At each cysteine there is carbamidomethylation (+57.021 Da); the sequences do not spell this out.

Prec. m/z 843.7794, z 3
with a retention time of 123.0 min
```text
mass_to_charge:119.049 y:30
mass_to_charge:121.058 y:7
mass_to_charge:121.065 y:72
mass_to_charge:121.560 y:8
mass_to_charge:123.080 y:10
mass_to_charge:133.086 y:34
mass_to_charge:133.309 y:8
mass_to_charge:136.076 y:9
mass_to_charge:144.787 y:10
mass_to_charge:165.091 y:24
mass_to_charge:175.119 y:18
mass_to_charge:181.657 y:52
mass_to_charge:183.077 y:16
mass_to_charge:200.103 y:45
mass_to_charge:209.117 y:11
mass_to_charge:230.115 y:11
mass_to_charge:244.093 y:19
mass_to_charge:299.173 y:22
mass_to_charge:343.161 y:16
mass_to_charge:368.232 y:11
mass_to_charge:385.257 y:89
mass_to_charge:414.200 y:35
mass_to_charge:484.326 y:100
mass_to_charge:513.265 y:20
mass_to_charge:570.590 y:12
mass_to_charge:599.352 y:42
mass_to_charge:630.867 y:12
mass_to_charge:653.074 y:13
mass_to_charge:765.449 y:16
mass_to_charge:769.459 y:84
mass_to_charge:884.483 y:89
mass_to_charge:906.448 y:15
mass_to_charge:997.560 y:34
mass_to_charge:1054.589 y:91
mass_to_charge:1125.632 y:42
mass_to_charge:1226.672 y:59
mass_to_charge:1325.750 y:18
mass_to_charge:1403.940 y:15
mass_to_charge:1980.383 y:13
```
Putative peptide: AQVDVYTLANEVTAGLDGLDVPLR
Posterior probability: 99%
Mass error: +1.6 ppm
Matched intensity: 71%
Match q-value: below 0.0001
Observed mass: 2528.316 Da
Identified fragments: 136.08 (imm(Y)); 175.12 (y1); 183.08 (b2-NH3); 200.10 (b2); 230.12 (int TAG); 244.09 (int NE); 299.17 (b3); 343.16 (int QVD); 368.23 (y3-NH3); 385.26 (y3); 414.20 (b4); 484.33 (y4); 513.27 (b5); 599.35 (y5); 769.46 (y7); 884.48 (y8); 997.56 (y9); 1054.59 (y10); 1125.63 (y11); 1226.67 (y12); 1325.75 (y13)

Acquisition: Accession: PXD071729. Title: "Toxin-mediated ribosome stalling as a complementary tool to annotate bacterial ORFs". Source species: Mycobacterium tuberculosis H37Rv. Proteolysis: trypsin. Instrument = Orbitrap Eclipse.